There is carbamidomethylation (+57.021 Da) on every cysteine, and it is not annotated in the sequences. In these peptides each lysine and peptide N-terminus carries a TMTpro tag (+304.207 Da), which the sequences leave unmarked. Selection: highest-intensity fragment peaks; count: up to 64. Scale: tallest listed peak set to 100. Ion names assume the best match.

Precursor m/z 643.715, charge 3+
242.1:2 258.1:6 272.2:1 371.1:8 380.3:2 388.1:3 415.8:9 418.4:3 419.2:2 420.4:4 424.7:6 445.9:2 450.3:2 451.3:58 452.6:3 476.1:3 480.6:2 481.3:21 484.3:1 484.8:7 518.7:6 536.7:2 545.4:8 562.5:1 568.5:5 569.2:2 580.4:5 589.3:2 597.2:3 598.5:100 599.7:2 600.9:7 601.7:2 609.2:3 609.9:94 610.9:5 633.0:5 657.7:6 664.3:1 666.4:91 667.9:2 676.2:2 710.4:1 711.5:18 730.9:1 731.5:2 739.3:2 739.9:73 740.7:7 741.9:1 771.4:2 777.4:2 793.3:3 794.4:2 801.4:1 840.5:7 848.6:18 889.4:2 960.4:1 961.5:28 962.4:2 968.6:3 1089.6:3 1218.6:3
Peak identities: 418.4 b1; 420.4 y4^2; 451.3 y1; 481.3 b6^2; 484.8 y5^2; 580.4 y2-18; 598.5 y2; 600.9 b8-18^2; 609.9 b8^2; 666.4 b9^2; 711.5 y3; 739.9 b10^2; 961.5 b6; 962.4 b6 iso1; 968.6 y5; 1218.6 b8
Leading candidate: LQSLQSEQLFK (more likely than not, 65%); LQSLQSELQFK (less likely, 10%)
The order of two neighbouring residues is in doubt.

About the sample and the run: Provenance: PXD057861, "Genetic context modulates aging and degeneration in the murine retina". Species of origin: Mus musculus. Digestion enzyme: trypsin. The instrument was Orbitrap Eclipse, and the fragmentation method was CID. MS2 resolution: low (0.5 m/z tolerance).